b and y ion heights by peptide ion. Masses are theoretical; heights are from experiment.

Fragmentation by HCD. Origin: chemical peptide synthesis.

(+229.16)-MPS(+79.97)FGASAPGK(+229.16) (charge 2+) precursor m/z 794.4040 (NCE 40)
BEGIN PEAKS
361.2107; 66% = b1
376.2757; 25% = y1
433.2972; 7% = y2
458.2635; 2% = b2
530.3500; 100% = y3
601.3871; 18% = y4
688.4191; 11% = y5
759.4562; 4% = y6
816.4777; 8% = y7
963.5461; 3% = y8
END PEAKS

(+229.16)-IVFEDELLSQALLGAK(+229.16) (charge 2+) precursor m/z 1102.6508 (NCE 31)
BEGIN PEAKS
343.2543; 68% = b1
376.2757; 74% = y1
442.3227; 63% = b2
447.3128; 26% = y2
504.3343; 100% = y3
589.3911; 28% = b3
617.4184; 56% = y4
718.4337; 33% = b4
730.5024; 32% = y5
801.5396; 43% = y6
833.4606; 68% = b5
929.5981; 23% = y7
962.5032; 48% = b6
1016.6302; 81% = y8
1075.5873; 70% = b7
1129.7142; 44% = y9
1188.6714; 70% = b8
1242.7983; 19% = y10
1275.7034; 24% = b9
1371.8409; 31% = y11
1403.7620; 9% = b10
1474.7991; 19% = b11
1587.8832; 20% = b12
1615.9104; 14% = y13
1700.9672; 14% = b13
1762.9789; 16% = y14
1862.0472; 13% = y15
END PEAKS

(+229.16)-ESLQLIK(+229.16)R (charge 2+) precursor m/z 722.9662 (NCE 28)
BEGIN PEAKS
175.1190; 100% = y1
359.2128; 70% = b1
446.2448; 46% = b2
500.3474; 11% = y6^2
532.3768; 11% = y2
543.8635; 76% = y7^2
559.3289; 33% = b3
635.9104; 69% = b7^2
687.3875; 57% = b4
758.5450; 21% = y4
800.4716; 55% = b5
886.6036; 36% = y5
913.5556; 45% = b6
999.6876; 27% = y6
1086.7196; 86% = y7
1270.8135; 98% = b7
END PEAKS

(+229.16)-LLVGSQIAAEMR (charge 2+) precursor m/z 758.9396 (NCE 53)
BEGIN PEAKS
175.1190; 60% = y1
306.1594; 43% = y2
343.2543; 100% = b1
435.2020; 2% = y3
456.3383; 51% = b2
506.2391; 2% = y4
555.4067; 19% = b3
577.2762; 3% = y5
612.4282; 16% = b4
699.4603; 9% = b5
827.5188; 8% = b6
END PEAKS

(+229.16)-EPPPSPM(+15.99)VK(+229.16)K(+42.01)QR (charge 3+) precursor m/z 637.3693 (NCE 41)
BEGIN PEAKS
175.1190; 18% = y1
303.1775; 3% = y2
359.2128; 100% = b1
415.7741; 2% = y4^2
456.2656; 40% = b2
465.3083; 5% = y5^2
473.2831; 4% = y3
553.3184; 2% = b3
587.3524; 3% = y7^2
630.8684; 1% = y8^2
650.3711; 1% = b4
679.3948; 5% = y9^2
719.4124; 5% = b9^2
727.9212; 10% = y10^2
737.4031; 10% = b5
776.4476; 6% = y11^2
830.5410; 2% = y4
929.6094; 2% = y5
1173.6975; 1% = y7
1357.7823; 1% = y9
END PEAKS

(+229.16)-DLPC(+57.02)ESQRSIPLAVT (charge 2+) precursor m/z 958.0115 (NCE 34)
BEGIN PEAKS
219.1339; 3% = y2
345.1971; 100% = b1
458.2812; 39% = b2
500.3079; 7% = y5
555.3340; 2% = b3
608.3031; 10% = b8^2
651.8191; 11% = b9^2
708.3611; 12% = b10^2
715.3646; 3% = b4
756.8875; 8% = b11^2
813.4296; 17% = b12^2
844.4072; 7% = b5
848.9481; 27% = b13^2
856.5251; 1% = y8
898.4824; 11% = b14^2
931.4393; 3% = b6
984.5837; 1% = y9
1059.4978; 1% = b7
1071.6157; 4% = y10
1200.6583; 1% = y11
1302.6310; 1% = b9
1360.6890; 1% = y12
1415.7151; 3% = b10
1457.7417; 15% = y13
1570.8258; 7% = y14
END PEAKS

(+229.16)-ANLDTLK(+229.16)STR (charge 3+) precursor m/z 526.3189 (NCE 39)
BEGIN PEAKS
175.1190; 32% = y1
276.1666; 4% = y2
301.2073; 10% = b1
360.7319; 3% = y4^2
363.1987; 6% = y3
415.2502; 16% = b2
417.2740; 3% = y5^2
467.7978; 100% = y6^2
525.3113; 4% = y7^2
528.3343; 10% = b3
581.8533; 3% = y8^2
607.8791; 14% = b7^2
638.8748; 8% = y9^2
643.3613; 40% = b4
651.3951; 6% = b8^2
701.9189; 12% = b9^2
720.4565; 1% = y4
744.4089; 6% = b5
857.4930; 2% = b6
1049.6152; 1% = y7
END PEAKS

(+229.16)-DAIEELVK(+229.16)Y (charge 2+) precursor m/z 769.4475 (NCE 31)
BEGIN PEAKS
345.1971; 55% = b1
416.2343; 47% = b2
529.3184; 52% = b3
539.3391; 61% = y2
638.4075; 36% = y3
658.3609; 46% = b4
678.9106; 100% = b8^2
751.4915; 38% = y4
787.4035; 69% = b5
880.5341; 35% = y5
900.4876; 67% = b6
999.5560; 61% = b7
1009.5767; 55% = y6
1122.6608; 25% = y7
1193.6979; 33% = y8
END PEAKS

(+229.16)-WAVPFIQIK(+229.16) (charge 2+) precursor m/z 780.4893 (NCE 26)
BEGIN PEAKS
376.2757; 15% = y1
416.2495; 17% = b1
487.2866; 27% = b2
487.8155; 2% = y6^2
489.3598; 7% = y2
537.3497; 1% = y7^2
586.3550; 97% = b3
617.4184; 9% = y3
730.5024; 4% = y4
830.4763; 5% = b5
877.5709; 2% = y5
943.5603; 7% = b6
974.6236; 100% = y6
1071.6189; 5% = b7
1073.6920; 12% = y7
1144.7291; 15% = y8
1184.7029; 7% = b8
END PEAKS

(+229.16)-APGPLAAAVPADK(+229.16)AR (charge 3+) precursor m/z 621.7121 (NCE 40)
BEGIN PEAKS
175.1190; 13% = y1
246.1561; 2% = y2
301.2073; 44% = b1
302.2106; 26% = y3^2
359.7241; 2% = y4^2
398.2601; 2% = b2
443.7690; 34% = y6^2
455.2816; 62% = b3
493.3032; 6% = y7^2
528.8218; 3% = y8^2
552.3343; 2% = b4
564.3403; 5% = y9^2
599.8589; 8% = y10^2
603.4139; 23% = y3
656.4009; 2% = y11^2
665.4184; 29% = b5
704.9273; 7% = y12^2
718.4409; 3% = y4
733.4380; 6% = y13^2
736.4555; 22% = b6
781.9644; 17% = y14^2
789.4780; 5% = y5
807.4926; 20% = b7
809.4901; 2% = b13^2
845.0086; 1% = b14^2
878.5297; 22% = b8
886.5308; 100% = y6
977.5981; 5% = b9
985.5992; 15% = y7
1056.6364; 19% = y8
1127.6735; 20% = y9
1198.7106; 15% = y10
1260.7150; 1% = b12
1311.7946; 4% = y11
1408.8474; 4% = y12
1465.8688; 3% = y13
END PEAKS

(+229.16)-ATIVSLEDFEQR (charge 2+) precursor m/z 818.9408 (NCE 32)
BEGIN PEAKS
175.1190; 30% = y1
301.2073; 39% = b1
303.1775; 57% = y2
402.2550; 34% = b2
432.2201; 3% = y3
515.3391; 44% = b3
579.2885; 100% = y4
614.4075; 50% = b4
694.3155; 22% = y5
701.4395; 23% = b5
814.5236; 15% = b6
823.3581; 10% = y6
936.4421; 11% = y7
943.5662; 25% = b7
1023.4742; 41% = y8
1058.5931; 87% = b8
1122.5426; 37% = y9
1205.6615; 13% = b9
1235.6266; 21% = y10
1334.7041; 30% = b10
1336.6743; 39% = y11
1462.7627; 10% = b11
END PEAKS

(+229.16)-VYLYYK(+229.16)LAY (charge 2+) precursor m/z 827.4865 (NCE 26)
BEGIN PEAKS
329.2386; 41% = b1
492.3019; 21% = b2
605.3860; 26% = b3
644.8889; 34% = b6^2
701.4310; 62% = b7^2
723.4603; 18% = y4
736.9495; 100% = b8^2
768.4493; 19% = b4
886.5236; 21% = y5
931.5127; 9% = b5
1049.5869; 34% = y6
1162.6710; 17% = y7
1325.7343; 48% = y8
END PEAKS

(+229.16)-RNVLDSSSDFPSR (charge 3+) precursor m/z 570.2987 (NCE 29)
BEGIN PEAKS
175.1190; 10% = y1
193.6393; 2% = b1^2
250.6608; 4% = b2^2
300.1950; 3% = b3^2
356.7370; 7% = b4^2
359.2037; 9% = y3
414.2505; 96% = b5^2
457.7665; 6% = b6^2
501.2825; 6% = b7^2
506.2722; 54% = y4
544.7985; 4% = b8^2
602.3120; 100% = b9^2
621.2991; 3% = y5
675.8462; 9% = b10^2
708.3311; 4% = y6
767.8886; 4% = b12^2
795.3632; 3% = y7
882.3952; 14% = y8
997.4221; 3% = y9
END PEAKS